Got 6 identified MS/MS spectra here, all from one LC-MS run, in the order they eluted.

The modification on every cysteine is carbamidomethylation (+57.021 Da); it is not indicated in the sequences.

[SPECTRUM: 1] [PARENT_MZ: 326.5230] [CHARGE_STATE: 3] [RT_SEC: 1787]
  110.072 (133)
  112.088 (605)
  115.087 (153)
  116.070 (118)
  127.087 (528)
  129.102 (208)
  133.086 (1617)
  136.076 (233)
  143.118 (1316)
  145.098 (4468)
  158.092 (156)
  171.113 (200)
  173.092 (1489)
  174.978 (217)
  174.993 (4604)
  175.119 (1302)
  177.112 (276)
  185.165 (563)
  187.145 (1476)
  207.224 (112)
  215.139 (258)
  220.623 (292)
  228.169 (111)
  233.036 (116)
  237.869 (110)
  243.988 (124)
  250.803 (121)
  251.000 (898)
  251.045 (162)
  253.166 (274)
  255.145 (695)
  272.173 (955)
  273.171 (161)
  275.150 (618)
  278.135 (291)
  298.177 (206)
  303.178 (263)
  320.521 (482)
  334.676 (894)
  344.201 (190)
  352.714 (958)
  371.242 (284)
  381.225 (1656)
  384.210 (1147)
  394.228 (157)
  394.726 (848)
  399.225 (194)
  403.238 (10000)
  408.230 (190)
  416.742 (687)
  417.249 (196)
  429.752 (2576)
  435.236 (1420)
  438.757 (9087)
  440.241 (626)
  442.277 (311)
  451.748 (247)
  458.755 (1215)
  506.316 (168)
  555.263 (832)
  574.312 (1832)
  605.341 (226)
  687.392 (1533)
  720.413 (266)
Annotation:
y1 +R 175.119
y2 +P 272.173
y3 +Y 435.236
y5²⁺ +LR 352.714
y6²⁺ +T 403.238
y7²⁺ +A 438.757
b2 +TA 173.092
y1-NH3 158.092
y2-NH3 255.145
y4-NH3 574.312
y5-NH3 687.392
y5-NH3²⁺ 344.201
y6-NH3²⁺ 394.726
y7-H2O²⁺ 429.752
a2 145.098
precursor-H2O³⁺ 320.521
internal-TL-CO 187.145
internal-TL 215.139
internal-TLR 371.242
internal-ATLR 442.277
Imm-R-NH3 112.088
Imm-Y 136.076
Candidate peptides: {"TATLRYPR": "firm"}

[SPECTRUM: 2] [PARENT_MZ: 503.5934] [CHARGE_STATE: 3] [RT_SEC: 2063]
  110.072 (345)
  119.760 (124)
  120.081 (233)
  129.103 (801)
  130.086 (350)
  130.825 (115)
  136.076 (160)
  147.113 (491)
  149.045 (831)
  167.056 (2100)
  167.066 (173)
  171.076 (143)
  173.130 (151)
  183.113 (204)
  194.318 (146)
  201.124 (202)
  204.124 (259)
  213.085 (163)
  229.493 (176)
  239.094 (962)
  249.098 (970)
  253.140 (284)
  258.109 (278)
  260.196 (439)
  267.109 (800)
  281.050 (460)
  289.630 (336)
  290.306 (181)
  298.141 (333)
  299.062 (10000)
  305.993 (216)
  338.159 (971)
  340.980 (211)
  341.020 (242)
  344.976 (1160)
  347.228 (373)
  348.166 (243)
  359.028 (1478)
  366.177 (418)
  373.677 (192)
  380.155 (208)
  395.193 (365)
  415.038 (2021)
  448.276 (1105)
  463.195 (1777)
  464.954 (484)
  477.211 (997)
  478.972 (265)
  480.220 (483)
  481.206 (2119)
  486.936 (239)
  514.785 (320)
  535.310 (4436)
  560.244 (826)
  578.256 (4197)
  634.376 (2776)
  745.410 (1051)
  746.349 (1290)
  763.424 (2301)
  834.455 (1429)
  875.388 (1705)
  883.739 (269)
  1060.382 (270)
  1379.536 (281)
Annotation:
y1 +K 147.113
y2 +L 260.196
y3 +S 347.228
y4 +T 448.276
y5 +S 535.310
y6 +V 634.376
y7 +E 763.424
y8 +A 834.455
y10²⁺ +PP 514.785
b2 +EH 267.109
b3 +V 366.177
b4 +N[Deamidated] 481.206
b5 +P 578.256
b5²⁺ 289.630
b6²⁺ +P 338.159
b7 +A 746.349
b7²⁺ 373.677
b8 +E 875.388
y1-H2O 129.103
y1-NH3 130.086
y7-H2O 745.410
b2-H2O 249.098
b3-H2O 348.166
b4-H2O 463.195
b5-H2O 560.244
internal-SL-CO 173.130
internal-SL-H2O 183.113
internal-SL 201.124
internal-N[Deamidated]P 213.085
internal-PAE 298.141
internal-PPAE 395.193
Imm-H 110.072
Candidate peptides: {"EHVN[Deamidated]PPAEVSTSLK": "firm"}

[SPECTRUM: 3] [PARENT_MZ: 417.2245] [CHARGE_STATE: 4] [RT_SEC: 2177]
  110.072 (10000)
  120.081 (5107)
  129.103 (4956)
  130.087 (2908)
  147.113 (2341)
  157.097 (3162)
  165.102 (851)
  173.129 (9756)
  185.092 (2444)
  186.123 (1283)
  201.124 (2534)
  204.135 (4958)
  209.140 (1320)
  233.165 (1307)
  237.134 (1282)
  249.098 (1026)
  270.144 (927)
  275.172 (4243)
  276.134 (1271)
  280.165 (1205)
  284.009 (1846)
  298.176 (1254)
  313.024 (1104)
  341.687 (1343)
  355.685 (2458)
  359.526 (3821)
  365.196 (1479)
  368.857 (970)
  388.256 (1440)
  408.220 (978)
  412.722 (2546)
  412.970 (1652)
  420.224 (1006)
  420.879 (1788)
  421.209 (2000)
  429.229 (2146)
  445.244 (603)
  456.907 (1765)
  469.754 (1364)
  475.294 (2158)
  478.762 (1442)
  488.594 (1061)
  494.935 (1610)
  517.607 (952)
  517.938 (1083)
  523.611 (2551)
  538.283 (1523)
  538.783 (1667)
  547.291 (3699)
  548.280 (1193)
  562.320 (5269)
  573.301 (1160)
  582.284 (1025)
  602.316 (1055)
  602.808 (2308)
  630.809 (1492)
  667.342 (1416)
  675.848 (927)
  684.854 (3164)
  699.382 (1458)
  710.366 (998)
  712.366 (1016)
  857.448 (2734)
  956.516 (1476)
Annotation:
y1 +K 147.113
y2 +G 204.135
y3 +A 275.172
y4 +L 388.256
y6 +SS 562.320
y7 +H 699.382
y9 +GT 857.448
y9²⁺ 429.229
y10 +V 956.516
y10²⁺ 478.762
y11²⁺ +H 547.291
y11³⁺ 365.196
y13²⁺ +FQ 684.854
y13³⁺ 456.907
y15³⁺ +SL 523.611
b2 +PS 185.092
b3 +L 298.176
b4 +F 445.244
b5 +Q 573.301
b6 +H 710.366
b6²⁺ 355.685
b10³⁺ 368.857
y1-H2O 129.103
y1-NH3 130.087
y2-H2O 186.123
y9-H2O²⁺ 420.224
y10-H2O²⁺ 469.754
y11-H2O²⁺ 538.283
y11-NH3²⁺ 538.783
y12-H2O²⁺ 602.316
y12-NH3²⁺ 602.808
y13-H2O²⁺ 675.848
b3-H2O 280.165
b12-H2O²⁺ 630.809
a2 157.097
precursor-H2O⁴⁺ 412.722
precursor-NH3⁴⁺ 412.970
internal-SL-CO 173.129
internal-SL 201.124
internal-HV-CO 209.140
internal-HV 237.134
internal-FQ 276.134
Imm-H 110.072
Imm-F 120.081
Candidate peptides: {"PSLFQHVGTHSSLAGK": "firm"}

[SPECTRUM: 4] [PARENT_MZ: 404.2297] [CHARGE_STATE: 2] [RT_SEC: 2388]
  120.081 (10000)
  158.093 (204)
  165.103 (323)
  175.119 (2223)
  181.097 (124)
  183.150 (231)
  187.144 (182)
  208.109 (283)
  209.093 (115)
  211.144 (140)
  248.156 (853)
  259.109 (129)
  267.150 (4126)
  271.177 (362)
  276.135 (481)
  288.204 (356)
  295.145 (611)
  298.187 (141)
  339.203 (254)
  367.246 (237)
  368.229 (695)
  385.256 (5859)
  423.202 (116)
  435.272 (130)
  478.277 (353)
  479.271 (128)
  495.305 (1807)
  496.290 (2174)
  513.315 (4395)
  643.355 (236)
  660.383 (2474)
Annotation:
y1 +R 175.119
y2 +L 288.204
y3 +P 385.256
y4 +Q 513.315
y5 +F 660.383
b2 +FF 295.145
b3 +Q 423.202
y1-NH3 158.093
y2-NH3 271.177
y3-H2O 367.246
y3-NH3 368.229
y4-H2O 495.305
y4-NH3 496.290
y5-NH3 643.355
a2 267.150
internal-PL-CO 183.150
internal-PL 211.144
internal-FQ 276.135
internal-QPL 339.203
Imm-F 120.081
Candidate peptides: {"FFQPLR": "firm"}

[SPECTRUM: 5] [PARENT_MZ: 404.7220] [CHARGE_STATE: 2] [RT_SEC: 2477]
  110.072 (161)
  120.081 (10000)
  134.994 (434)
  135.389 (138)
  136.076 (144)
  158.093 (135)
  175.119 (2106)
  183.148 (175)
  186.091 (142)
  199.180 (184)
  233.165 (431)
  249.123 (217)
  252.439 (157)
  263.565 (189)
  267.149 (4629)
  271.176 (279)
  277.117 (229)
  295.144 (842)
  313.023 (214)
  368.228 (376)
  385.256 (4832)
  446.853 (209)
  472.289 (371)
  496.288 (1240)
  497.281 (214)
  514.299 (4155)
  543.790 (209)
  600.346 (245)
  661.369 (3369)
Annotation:
y1 +R 175.119
y3 +PL 385.256
y4 +Q[Deamidated] 514.299
y5 +F 661.369
b2 +FF 295.144
y1-NH3 158.093
y2-NH3 271.176
y3-NH3 368.228
y4-H2O 496.288
a2 267.149
internal-FQ[Deamidated]-CO 249.123
internal-FQ[Deamidated] 277.117
Imm-F 120.081
Candidate peptides: {"FFQ[Deamidated]PLR": "firm"}

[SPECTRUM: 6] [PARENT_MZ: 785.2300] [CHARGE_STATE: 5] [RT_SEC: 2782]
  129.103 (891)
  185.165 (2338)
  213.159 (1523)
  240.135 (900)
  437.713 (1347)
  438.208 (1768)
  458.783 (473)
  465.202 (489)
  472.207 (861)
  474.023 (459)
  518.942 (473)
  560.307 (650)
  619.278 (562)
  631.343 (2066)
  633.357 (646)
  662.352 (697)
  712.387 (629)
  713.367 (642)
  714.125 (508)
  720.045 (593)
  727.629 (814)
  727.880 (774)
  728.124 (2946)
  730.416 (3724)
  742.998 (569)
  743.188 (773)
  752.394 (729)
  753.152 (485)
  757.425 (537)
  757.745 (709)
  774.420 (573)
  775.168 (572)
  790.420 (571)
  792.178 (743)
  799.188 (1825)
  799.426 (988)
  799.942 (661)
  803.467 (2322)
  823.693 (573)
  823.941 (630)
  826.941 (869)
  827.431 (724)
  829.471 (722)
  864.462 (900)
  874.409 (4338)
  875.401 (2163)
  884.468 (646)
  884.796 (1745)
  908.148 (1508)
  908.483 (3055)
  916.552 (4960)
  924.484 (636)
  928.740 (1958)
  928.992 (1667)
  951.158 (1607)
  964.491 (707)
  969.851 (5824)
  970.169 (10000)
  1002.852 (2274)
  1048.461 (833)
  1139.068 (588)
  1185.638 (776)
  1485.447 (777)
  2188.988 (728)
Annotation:
y6 560.307
y7 +A 631.343
y8 +V 730.416
y9 +V 829.471
y13²⁺ 662.352
y16²⁺ +VMV 826.941
y22³⁺ 757.745
y25³⁺ +SHR 884.468
y26³⁺ +A 908.148
y29³⁺ +GGA 969.851
y30³⁺ +V 1002.852
b2 +LV 213.159
b5 +EKY 633.357
b7 +GL 803.467
b8 +L 916.552
b8²⁺ 458.783
b22³⁺ 757.425
y1-H2O 129.103
y8-H2O 712.387
a2 185.165
y25³⁺ isotope 884.796
y26³⁺ isotope 908.483
Candidate peptides: {"LVEKYGLLVGGAASHRYDLGGLVMVKDNHVVAAGGVEK": "good"}

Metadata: This sample is of Homo sapiens origin. The digesting enzyme was trypsin. The peptide ions were fragmented by HCD.